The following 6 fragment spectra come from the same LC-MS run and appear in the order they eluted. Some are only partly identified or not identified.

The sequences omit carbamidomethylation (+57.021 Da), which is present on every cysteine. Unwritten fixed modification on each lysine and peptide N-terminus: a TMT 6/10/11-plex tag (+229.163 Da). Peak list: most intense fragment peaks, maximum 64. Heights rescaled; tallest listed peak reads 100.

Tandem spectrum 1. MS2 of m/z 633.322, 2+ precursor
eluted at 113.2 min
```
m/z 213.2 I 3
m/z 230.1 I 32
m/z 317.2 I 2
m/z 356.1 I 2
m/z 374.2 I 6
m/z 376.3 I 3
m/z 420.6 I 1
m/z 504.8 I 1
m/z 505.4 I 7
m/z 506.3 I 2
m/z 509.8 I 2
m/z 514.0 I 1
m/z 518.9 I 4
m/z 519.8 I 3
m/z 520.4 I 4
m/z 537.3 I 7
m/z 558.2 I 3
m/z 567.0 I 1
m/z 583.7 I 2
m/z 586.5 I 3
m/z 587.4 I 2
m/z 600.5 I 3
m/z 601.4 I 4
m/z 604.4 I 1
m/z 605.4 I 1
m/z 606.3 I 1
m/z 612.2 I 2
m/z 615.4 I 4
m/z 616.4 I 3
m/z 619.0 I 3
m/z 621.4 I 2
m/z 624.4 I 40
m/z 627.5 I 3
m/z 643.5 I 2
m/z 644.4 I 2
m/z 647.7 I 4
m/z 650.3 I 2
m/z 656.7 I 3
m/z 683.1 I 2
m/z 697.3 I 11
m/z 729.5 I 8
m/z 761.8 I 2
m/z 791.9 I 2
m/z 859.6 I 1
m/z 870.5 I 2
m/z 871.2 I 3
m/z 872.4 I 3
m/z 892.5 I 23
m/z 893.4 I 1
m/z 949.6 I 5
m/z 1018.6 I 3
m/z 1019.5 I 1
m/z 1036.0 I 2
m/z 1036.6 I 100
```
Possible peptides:
* AWELYGSPN: 0.99
PTMs: only the fixed ones
Species: Homo sapiens
Fragment annotation:
```
m/z 213.2 I 3 ann y2-NH3
m/z 230.1 I 32 ann y2
m/z 317.2 I 2 ann y3
m/z 356.1 I 2 ann y4-H2O
m/z 374.2 I 6 ann y4
m/z 376.3 I 3 ann n/a
m/z 420.6 I 1 ann n/a
m/z 504.8 I 1 ann n/a
m/z 505.4 I 7 ann n/a
m/z 506.3 I 2 ann n/a
m/z 509.8 I 2 ann n/a
m/z 514.0 I 1 ann n/a
m/z 518.9 I 4 ann n/a
m/z 519.8 I 3 ann n/a
m/z 520.4 I 4 ann n/a
m/z 537.3 I 7 ann y5
m/z 558.2 I 3 ann n/a
m/z 567.0 I 1 ann n/a
m/z 583.7 I 2 ann n/a
m/z 586.5 I 3 ann n/a
m/z 587.4 I 2 ann n/a
m/z 600.5 I 3 ann n/a
m/z 601.4 I 4 ann n/a
m/z 604.4 I 1 ann n/a
m/z 605.4 I 1 ann n/a
m/z 606.3 I 1 ann n/a
m/z 612.2 I 2 ann n/a
m/z 615.4 I 4 ann n/a
m/z 616.4 I 3 ann b3
m/z 619.0 I 3 ann n/a
m/z 621.4 I 2 ann n/a
m/z 624.4 I 40 ann parent-H2O++
m/z 627.5 I 3 ann n/a
m/z 643.5 I 2 ann n/a
m/z 644.4 I 2 ann n/a
m/z 647.7 I 4 ann n/a
m/z 650.3 I 2 ann y6
m/z 656.7 I 3 ann n/a
m/z 683.1 I 2 ann n/a
m/z 697.3 I 11 ann n/a
m/z 729.5 I 8 ann b4
m/z 761.8 I 2 ann n/a
m/z 791.9 I 2 ann n/a
m/z 859.6 I 1 ann n/a
m/z 870.5 I 2 ann n/a
m/z 871.2 I 3 ann n/a
m/z 872.4 I 3 ann n/a
m/z 892.5 I 23 ann b5
m/z 893.4 I 1 ann b5 isotope
m/z 949.6 I 5 ann b6
m/z 1018.6 I 3 ann b7-H2O
m/z 1019.5 I 1 ann b7-H2O isotope
m/z 1036.0 I 2 ann n/a
m/z 1036.6 I 100 ann b7
```

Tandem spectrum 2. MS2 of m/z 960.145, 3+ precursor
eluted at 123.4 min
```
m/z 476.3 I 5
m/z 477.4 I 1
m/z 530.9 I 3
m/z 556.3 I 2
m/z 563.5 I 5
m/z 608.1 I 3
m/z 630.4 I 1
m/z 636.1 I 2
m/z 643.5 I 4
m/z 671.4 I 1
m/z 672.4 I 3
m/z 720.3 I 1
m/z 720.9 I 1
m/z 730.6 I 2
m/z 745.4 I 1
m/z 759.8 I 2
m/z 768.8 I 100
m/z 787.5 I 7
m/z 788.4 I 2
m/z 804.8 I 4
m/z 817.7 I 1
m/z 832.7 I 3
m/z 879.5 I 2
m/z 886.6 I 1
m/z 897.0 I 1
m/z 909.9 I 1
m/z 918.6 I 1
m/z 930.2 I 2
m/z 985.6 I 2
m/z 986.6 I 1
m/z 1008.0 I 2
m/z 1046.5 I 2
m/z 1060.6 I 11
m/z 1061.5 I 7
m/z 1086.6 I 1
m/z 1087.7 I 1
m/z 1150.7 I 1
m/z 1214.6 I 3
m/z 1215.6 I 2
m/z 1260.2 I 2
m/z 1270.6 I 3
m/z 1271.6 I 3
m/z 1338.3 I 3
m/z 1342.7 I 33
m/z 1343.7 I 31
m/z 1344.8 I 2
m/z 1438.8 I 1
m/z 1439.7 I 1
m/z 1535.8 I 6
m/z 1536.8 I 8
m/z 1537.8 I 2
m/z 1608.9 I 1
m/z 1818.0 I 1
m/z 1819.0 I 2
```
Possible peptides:
* NAAWDPTTGAQ(deam)PPAPIPSMDAQAGQR: 0.50
* NAAWDPTTGAQPPAPIPSMDAQAGQR selected as M+1: 0.35
* none of these: 0.15
Deamidation and a 13C precursor both add about 1 Da.
Species: Homo sapiens
Fragment annotation (top candidate):
```
m/z 476.3 I 5 ann n/a
m/z 477.4 I 1 ann n/a
m/z 530.9 I 3 ann y10++
m/z 556.3 I 2 ann n/a
m/z 563.5 I 5 ann n/a
m/z 608.1 I 3 ann n/a
m/z 630.4 I 1 ann n/a
m/z 636.1 I 2 ann y12++
m/z 643.5 I 4 ann n/a
m/z 671.4 I 1 ann n/a
m/z 672.4 I 3 ann b4
m/z 720.3 I 1 ann n/a
m/z 720.9 I 1 ann n/a
m/z 730.6 I 2 ann n/a
m/z 745.4 I 1 ann n/a
m/z 759.8 I 2 ann n/a
m/z 768.8 I 100 ann y15++
m/z 787.5 I 7 ann b5
m/z 788.4 I 2 ann b5 isotope
m/z 804.8 I 4 ann b14++
m/z 817.7 I 1 ann n/a
m/z 832.7 I 3 ann n/a
m/z 879.5 I 2 ann n/a
m/z 886.6 I 1 ann n/a
m/z 897.0 I 1 ann n/a
m/z 909.9 I 1 ann n/a
m/z 918.6 I 1 ann n/a
m/z 930.2 I 2 ann n/a
m/z 985.6 I 2 ann b7
m/z 986.6 I 1 ann b7 isotope
m/z 1008.0 I 2 ann n/a
m/z 1046.5 I 2 ann y21++
m/z 1060.6 I 11 ann y10
m/z 1061.5 I 7 ann y10 isotope
m/z 1086.6 I 1 ann b8
m/z 1087.7 I 1 ann b8 isotope
m/z 1150.7 I 1 ann n/a
m/z 1214.6 I 3 ann b10
m/z 1215.6 I 2 ann n/a
m/z 1260.2 I 2 ann n/a
m/z 1270.6 I 3 ann y12
m/z 1271.6 I 3 ann y12 isotope
m/z 1338.3 I 3 ann n/a
m/z 1342.7 I 33 ann n/a
m/z 1343.7 I 31 ann n/a
m/z 1344.8 I 2 ann n/a
m/z 1438.8 I 1 ann y14
m/z 1439.7 I 1 ann n/a
m/z 1535.8 I 6 ann y15
m/z 1536.8 I 8 ann n/a
m/z 1537.8 I 2 ann n/a
m/z 1608.9 I 1 ann n/a
m/z 1818.0 I 1 ann n/a
m/z 1819.0 I 2 ann b16
```

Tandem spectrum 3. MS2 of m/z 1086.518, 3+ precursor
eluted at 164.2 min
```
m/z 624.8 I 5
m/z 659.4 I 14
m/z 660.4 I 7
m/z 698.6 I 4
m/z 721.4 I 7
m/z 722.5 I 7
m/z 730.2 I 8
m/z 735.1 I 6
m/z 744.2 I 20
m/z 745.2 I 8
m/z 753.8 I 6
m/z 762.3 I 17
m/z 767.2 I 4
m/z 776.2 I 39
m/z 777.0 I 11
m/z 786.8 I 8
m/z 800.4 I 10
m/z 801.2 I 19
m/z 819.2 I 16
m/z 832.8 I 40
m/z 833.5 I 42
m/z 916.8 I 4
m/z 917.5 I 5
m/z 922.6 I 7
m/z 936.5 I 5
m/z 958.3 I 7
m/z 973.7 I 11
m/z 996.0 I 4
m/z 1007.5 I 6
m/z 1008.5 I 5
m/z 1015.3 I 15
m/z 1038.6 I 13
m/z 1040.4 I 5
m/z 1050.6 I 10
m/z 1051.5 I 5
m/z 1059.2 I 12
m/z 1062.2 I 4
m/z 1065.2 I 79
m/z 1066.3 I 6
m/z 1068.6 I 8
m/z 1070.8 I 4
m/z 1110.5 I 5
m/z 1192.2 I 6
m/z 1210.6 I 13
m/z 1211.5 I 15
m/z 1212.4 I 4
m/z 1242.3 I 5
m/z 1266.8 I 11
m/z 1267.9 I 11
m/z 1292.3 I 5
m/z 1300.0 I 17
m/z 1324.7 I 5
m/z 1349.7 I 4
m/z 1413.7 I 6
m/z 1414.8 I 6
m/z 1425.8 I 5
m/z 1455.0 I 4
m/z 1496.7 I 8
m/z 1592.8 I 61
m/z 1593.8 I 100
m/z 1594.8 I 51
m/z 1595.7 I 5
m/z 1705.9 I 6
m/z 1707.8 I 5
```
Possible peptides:
* CAFISQASATM(ox)HLPATIGDYTDFYSSR selected as M+2: 0.99
PTMs: oxidation on M11
Species: Homo sapiens
Fragment annotation:
```
m/z 624.8 I 5 ann n/a
m/z 659.4 I 14 ann y5
m/z 660.4 I 7 ann y5 isotope
m/z 698.6 I 4 ann n/a
m/z 721.4 I 7 ann b4
m/z 722.5 I 7 ann n/a
m/z 730.2 I 8 ann n/a
m/z 735.1 I 6 ann n/a
m/z 744.2 I 20 ann n/a
m/z 745.2 I 8 ann n/a
m/z 753.8 I 6 ann n/a
m/z 762.3 I 17 ann n/a
m/z 767.2 I 4 ann n/a
m/z 776.2 I 39 ann b12++
m/z 777.0 I 11 ann n/a
m/z 786.8 I 8 ann n/a
m/z 800.4 I 10 ann n/a
m/z 801.2 I 19 ann n/a
m/z 819.2 I 16 ann n/a
m/z 832.8 I 40 ann b13++
m/z 833.5 I 42 ann n/a
m/z 916.8 I 4 ann n/a
m/z 917.5 I 5 ann n/a
m/z 922.6 I 7 ann n/a
m/z 936.5 I 5 ann b6
m/z 958.3 I 7 ann n/a
m/z 973.7 I 11 ann n/a
m/z 996.0 I 4 ann n/a
m/z 1007.5 I 6 ann b7
m/z 1008.5 I 5 ann n/a
m/z 1015.3 I 15 ann n/a
m/z 1038.6 I 13 ann y8
m/z 1040.4 I 5 ann n/a
m/z 1050.6 I 10 ann n/a
m/z 1051.5 I 5 ann n/a
m/z 1059.2 I 12 ann n/a
m/z 1062.2 I 4 ann n/a
m/z 1065.2 I 79 ann n/a
m/z 1066.3 I 6 ann n/a
m/z 1068.6 I 8 ann n/a
m/z 1070.8 I 4 ann n/a
m/z 1110.5 I 5 ann n/a
m/z 1192.2 I 6 ann n/a
m/z 1210.6 I 13 ann y10
m/z 1211.5 I 15 ann n/a
m/z 1212.4 I 4 ann n/a
m/z 1242.3 I 5 ann n/a
m/z 1266.8 I 11 ann b10
m/z 1267.9 I 11 ann y23++
m/z 1292.3 I 5 ann n/a
m/z 1300.0 I 17 ann n/a
m/z 1324.7 I 5 ann y24++
m/z 1349.7 I 4 ann n/a
m/z 1413.7 I 6 ann b11
m/z 1414.8 I 6 ann b11 isotope
m/z 1425.8 I 5 ann n/a
m/z 1455.0 I 4 ann n/a
m/z 1496.7 I 8 ann n/a
m/z 1592.8 I 61 ann y14
m/z 1593.8 I 100 ann n/a
m/z 1594.8 I 51 ann n/a
m/z 1595.7 I 5 ann n/a
m/z 1705.9 I 6 ann y15
m/z 1707.8 I 5 ann n/a
```

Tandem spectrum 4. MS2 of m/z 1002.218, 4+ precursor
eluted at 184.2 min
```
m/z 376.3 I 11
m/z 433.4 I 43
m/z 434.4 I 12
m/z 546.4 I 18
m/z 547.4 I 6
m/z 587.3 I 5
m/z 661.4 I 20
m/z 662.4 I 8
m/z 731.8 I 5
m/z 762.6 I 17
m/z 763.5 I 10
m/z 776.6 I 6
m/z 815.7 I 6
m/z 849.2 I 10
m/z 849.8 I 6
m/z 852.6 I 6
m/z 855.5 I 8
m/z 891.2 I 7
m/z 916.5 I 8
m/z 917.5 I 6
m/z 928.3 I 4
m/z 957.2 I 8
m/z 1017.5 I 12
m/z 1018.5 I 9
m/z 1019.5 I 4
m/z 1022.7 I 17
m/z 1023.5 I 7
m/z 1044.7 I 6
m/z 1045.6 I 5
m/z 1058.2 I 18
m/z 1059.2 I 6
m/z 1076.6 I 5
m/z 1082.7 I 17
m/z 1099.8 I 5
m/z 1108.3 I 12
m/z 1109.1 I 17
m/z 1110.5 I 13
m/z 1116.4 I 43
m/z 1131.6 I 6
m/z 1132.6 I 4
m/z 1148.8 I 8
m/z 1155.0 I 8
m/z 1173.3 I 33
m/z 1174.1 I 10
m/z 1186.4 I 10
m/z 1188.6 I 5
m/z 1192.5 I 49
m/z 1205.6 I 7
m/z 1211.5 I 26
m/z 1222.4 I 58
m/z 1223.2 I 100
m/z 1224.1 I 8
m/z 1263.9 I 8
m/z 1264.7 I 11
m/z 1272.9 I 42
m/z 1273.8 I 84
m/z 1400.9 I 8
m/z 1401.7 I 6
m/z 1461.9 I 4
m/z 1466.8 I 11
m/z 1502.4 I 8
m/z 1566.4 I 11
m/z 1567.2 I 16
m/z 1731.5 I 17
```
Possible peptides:
* GADHSSAPPADGDDEEMMATEVTPSAMAELTDLGK selected as M+1: 0.90
PTMs: only the fixed ones
Species: Homo sapiens
Fragment annotation:
```
m/z 376.3 I 11 ann y1
m/z 433.4 I 43 ann y2
m/z 434.4 I 12 ann y2 isotope
m/z 546.4 I 18 ann y3
m/z 547.4 I 6 ann y3 isotope
m/z 587.3 I 5 ann n/a
m/z 661.4 I 20 ann y4
m/z 662.4 I 8 ann y4 isotope
m/z 731.8 I 5 ann n/a
m/z 762.6 I 17 ann y5
m/z 763.5 I 10 ann y5 isotope
m/z 776.6 I 6 ann n/a
m/z 815.7 I 6 ann n/a
m/z 849.2 I 10 ann n/a
m/z 849.8 I 6 ann n/a
m/z 852.6 I 6 ann n/a
m/z 855.5 I 8 ann b7
m/z 891.2 I 7 ann n/a
m/z 916.5 I 8 ann n/a
m/z 917.5 I 6 ann n/a
m/z 928.3 I 4 ann n/a
m/z 957.2 I 8 ann n/a
m/z 1017.5 I 12 ann n/a
m/z 1018.5 I 9 ann n/a
m/z 1019.5 I 4 ann n/a
m/z 1022.7 I 17 ann n/a
m/z 1023.5 I 7 ann n/a
m/z 1044.7 I 6 ann n/a
m/z 1045.6 I 5 ann n/a
m/z 1058.2 I 18 ann n/a
m/z 1059.2 I 6 ann n/a
m/z 1076.6 I 5 ann n/a
m/z 1082.7 I 17 ann n/a
m/z 1099.8 I 5 ann n/a
m/z 1108.3 I 12 ann b20++
m/z 1109.1 I 17 ann n/a
m/z 1110.5 I 13 ann n/a
m/z 1116.4 I 43 ann n/a
m/z 1131.6 I 6 ann n/a
m/z 1132.6 I 4 ann n/a
m/z 1148.8 I 8 ann n/a
m/z 1155.0 I 8 ann n/a
m/z 1173.3 I 33 ann n/a
m/z 1174.1 I 10 ann n/a
m/z 1186.4 I 10 ann n/a
m/z 1188.6 I 5 ann n/a
m/z 1192.5 I 49 ann n/a
m/z 1205.6 I 7 ann n/a
m/z 1211.5 I 26 ann n/a
m/z 1222.4 I 58 ann b22++
m/z 1223.2 I 100 ann n/a
m/z 1224.1 I 8 ann n/a
m/z 1263.9 I 8 ann n/a
m/z 1264.7 I 11 ann a12
m/z 1272.9 I 42 ann b23++
m/z 1273.8 I 84 ann n/a
m/z 1400.9 I 8 ann n/a
m/z 1401.7 I 6 ann n/a
m/z 1461.9 I 4 ann y12
m/z 1466.8 I 11 ann n/a
m/z 1502.4 I 8 ann n/a
m/z 1566.4 I 11 ann n/a
m/z 1567.2 I 16 ann n/a
m/z 1731.5 I 17 ann n/a
```

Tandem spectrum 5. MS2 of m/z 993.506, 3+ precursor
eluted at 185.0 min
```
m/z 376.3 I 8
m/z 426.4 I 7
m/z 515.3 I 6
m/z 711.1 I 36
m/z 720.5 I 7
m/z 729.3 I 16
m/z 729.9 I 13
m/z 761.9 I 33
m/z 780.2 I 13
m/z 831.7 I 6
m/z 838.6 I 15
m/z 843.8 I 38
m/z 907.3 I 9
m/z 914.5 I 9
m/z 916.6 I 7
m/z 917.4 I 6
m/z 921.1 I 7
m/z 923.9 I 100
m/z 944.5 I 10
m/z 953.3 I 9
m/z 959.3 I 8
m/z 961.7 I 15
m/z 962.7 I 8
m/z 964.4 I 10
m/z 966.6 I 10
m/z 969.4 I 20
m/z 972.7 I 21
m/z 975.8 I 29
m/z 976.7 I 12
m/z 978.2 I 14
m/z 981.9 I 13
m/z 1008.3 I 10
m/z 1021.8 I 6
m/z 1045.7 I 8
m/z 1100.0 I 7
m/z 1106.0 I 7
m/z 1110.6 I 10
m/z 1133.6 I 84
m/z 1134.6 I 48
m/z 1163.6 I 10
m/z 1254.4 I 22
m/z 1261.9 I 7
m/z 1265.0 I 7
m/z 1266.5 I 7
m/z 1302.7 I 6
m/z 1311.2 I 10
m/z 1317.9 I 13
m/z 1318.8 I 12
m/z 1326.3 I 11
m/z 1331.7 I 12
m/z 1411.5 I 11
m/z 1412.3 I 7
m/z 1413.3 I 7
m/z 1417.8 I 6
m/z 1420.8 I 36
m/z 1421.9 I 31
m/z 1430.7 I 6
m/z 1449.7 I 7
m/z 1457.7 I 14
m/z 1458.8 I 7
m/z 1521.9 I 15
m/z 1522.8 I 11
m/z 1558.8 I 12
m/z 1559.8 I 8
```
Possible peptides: unknown

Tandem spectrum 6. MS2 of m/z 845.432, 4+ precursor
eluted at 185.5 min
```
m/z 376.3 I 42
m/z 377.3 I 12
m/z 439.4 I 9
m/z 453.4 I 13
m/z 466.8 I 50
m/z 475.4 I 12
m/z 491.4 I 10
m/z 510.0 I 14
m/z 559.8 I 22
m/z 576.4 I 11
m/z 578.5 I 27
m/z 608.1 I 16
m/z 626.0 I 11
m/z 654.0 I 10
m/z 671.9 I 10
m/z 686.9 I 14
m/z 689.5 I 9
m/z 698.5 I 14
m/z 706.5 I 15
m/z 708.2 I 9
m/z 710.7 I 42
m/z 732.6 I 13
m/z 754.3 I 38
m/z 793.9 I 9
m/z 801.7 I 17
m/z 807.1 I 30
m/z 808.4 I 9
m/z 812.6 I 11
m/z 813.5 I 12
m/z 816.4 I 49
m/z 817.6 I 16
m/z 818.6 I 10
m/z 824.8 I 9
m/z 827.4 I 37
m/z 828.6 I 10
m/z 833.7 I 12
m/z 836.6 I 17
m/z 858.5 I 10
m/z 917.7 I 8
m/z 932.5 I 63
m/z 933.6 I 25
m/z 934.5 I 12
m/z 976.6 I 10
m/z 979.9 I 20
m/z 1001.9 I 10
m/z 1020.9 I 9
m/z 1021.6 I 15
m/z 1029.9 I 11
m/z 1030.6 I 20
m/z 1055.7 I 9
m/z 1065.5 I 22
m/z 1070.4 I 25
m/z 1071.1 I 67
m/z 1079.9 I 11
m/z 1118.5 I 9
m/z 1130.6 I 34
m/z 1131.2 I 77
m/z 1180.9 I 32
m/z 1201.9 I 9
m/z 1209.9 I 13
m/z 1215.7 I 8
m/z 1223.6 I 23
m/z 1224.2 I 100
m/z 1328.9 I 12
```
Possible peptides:
* DLVPNHLSYYLYNHVAMWPEQSDK selected as M+1: 0.95
PTMs: only the fixed ones
Species: Homo sapiens
Fragment annotation:
```
m/z 376.3 I 42 ann y1
m/z 377.3 I 12 ann y1 isotope
m/z 439.4 I 9 ann n/a
m/z 453.4 I 13 ann b6++
m/z 466.8 I 50 ann y6++
m/z 475.4 I 12 ann n/a
m/z 491.4 I 10 ann y2
m/z 510.0 I 14 ann b7++
m/z 559.8 I 22 ann y7++
m/z 576.4 I 11 ann n/a
m/z 578.5 I 27 ann y3
m/z 608.1 I 16 ann n/a
m/z 626.0 I 11 ann n/a
m/z 654.0 I 10 ann b14+++
m/z 671.9 I 10 ann n/a
m/z 686.9 I 14 ann n/a
m/z 689.5 I 9 ann y4-NH3
m/z 698.5 I 14 ann n/a
m/z 706.5 I 15 ann y4
m/z 708.2 I 9 ann n/a
m/z 710.7 I 42 ann b16+++ or y10++
m/z 732.6 I 13 ann n/a
m/z 754.3 I 38 ann b17+++
m/z 793.9 I 9 ann n/a
m/z 801.7 I 17 ann n/a
m/z 807.1 I 30 ann n/a
m/z 808.4 I 9 ann n/a
m/z 812.6 I 11 ann n/a
m/z 813.5 I 12 ann n/a
m/z 816.4 I 49 ann b18+++
m/z 817.6 I 16 ann n/a
m/z 818.6 I 10 ann n/a
m/z 824.8 I 9 ann n/a
m/z 827.4 I 37 ann n/a
m/z 828.6 I 10 ann n/a
m/z 833.7 I 12 ann n/a
m/z 836.6 I 17 ann n/a
m/z 858.5 I 10 ann n/a
m/z 917.7 I 8 ann y13++
m/z 932.5 I 63 ann y6
m/z 933.6 I 25 ann y6 isotope
m/z 934.5 I 12 ann n/a
m/z 976.6 I 10 ann n/a
m/z 979.9 I 20 ann b14++
m/z 1001.9 I 10 ann n/a
m/z 1020.9 I 9 ann n/a
m/z 1021.6 I 15 ann n/a
m/z 1029.9 I 11 ann b15++
m/z 1030.6 I 20 ann n/a
m/z 1055.7 I 9 ann y15++
m/z 1065.5 I 22 ann b16++
m/z 1070.4 I 25 ann n/a
m/z 1071.1 I 67 ann n/a
m/z 1079.9 I 11 ann n/a
m/z 1118.5 I 9 ann y7
m/z 1130.6 I 34 ann b17++
m/z 1131.2 I 77 ann n/a
m/z 1180.9 I 32 ann y17++
m/z 1201.9 I 9 ann n/a
m/z 1209.9 I 13 ann n/a
m/z 1215.7 I 8 ann n/a
m/z 1223.6 I 23 ann b18++
m/z 1224.2 I 100 ann n/a
m/z 1328.9 I 12 ann n/a
```

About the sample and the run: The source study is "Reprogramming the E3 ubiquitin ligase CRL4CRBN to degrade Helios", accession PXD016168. Derived from Homo sapiens. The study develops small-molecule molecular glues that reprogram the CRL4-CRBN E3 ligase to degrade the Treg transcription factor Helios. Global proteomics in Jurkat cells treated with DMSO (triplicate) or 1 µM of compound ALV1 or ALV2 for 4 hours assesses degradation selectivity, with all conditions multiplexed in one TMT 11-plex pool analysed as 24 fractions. Peptides were produced with trypsin as the protease. MS2 spectra: CID, acquired on Orbitrap Fusion Lumos. Fragment masses are of low resolution, good to about 0.5 m/z.